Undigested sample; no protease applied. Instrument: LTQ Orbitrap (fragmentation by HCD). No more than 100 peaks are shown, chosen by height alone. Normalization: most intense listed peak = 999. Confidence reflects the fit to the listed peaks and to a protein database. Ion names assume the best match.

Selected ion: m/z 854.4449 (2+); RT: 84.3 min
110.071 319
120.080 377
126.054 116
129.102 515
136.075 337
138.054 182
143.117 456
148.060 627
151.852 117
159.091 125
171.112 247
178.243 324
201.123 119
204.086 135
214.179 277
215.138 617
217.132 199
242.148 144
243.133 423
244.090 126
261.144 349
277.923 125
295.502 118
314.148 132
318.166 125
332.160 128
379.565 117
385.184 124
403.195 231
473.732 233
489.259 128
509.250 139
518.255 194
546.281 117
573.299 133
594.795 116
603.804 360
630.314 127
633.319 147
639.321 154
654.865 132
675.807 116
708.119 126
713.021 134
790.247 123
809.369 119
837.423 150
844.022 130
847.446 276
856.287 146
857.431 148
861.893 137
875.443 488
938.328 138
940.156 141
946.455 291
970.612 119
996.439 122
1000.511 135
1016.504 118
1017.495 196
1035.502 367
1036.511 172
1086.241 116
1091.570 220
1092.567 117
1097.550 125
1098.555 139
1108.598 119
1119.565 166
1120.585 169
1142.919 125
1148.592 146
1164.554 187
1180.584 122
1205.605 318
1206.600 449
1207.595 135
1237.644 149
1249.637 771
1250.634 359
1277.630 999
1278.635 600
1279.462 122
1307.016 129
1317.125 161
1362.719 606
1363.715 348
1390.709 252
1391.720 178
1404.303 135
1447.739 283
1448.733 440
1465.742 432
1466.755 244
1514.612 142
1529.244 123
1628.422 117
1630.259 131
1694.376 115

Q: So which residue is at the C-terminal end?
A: The residue is glutamate (E).

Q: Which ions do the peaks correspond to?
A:
imm F 120.08
y1 148.06
a2 215.14
internal AIG 242.15
b2 243.13
y2 261.14
internal PFS-H2O 314.15
y3 318.17
internal PFS 332.16
internal PFSA 403.20
internal PFSAIG 573.30
b10-H2O++ 594.80
b10++ 603.80
b11-H2O++ 630.31
internal PFRMT 633.32
b11++ 639.32
a7 847.45
b7-H2O 857.43
b7 875.44
a9 1091.57
a9 isotope 1092.57
b9 1119.57
b10 1206.60
b10 isotope 1207.60
a11 1249.64
a11 isotope 1250.63
b11 1277.63
b11 isotope 1278.64
a12 1362.72
a12 isotope 1363.72
b12 1390.71
b12 isotope 1391.72
b13 1447.74
y13-NH3 1448.73
y13 1465.74
y13 isotope 1466.76

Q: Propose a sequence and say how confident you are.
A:
#1 LEPFRMTPFSAIGLE (0.99)